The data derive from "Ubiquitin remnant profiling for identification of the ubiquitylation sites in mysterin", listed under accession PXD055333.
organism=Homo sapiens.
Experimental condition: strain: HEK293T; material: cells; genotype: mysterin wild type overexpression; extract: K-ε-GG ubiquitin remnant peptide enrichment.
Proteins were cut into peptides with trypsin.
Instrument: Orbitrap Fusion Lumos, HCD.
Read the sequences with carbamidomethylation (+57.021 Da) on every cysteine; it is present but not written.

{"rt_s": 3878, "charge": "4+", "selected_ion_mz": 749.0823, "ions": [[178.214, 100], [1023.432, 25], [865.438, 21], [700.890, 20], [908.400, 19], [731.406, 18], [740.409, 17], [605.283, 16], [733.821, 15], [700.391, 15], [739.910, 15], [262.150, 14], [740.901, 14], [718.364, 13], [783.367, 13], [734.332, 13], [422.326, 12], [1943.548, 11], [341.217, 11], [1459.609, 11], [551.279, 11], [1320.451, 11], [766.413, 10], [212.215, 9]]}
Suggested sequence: KLVFDDFCDSSNVSNK(gg)DSSEDDISR, probability 90%
Modifications: a diglycine remnant of ubiquitin on K16
Chemical formula: C122H189N35O51S
Calculated monoisotopic mass: 2992.2992 Da
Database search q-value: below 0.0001
Organism: Homo sapiens
Order taken from the database: K1-D6, C8-N12, S14-K16, D21-I23, S24-R25
Assigned peaks: 262.150 (y_2), 605.283 (y_5), 734.332 (y_6), 908.400 (y_8), 1023.432 (y_9), 733.821 (y_12 2+), 783.367 (y_13 2+), 718.364 (b_6), 865.438 (b_7)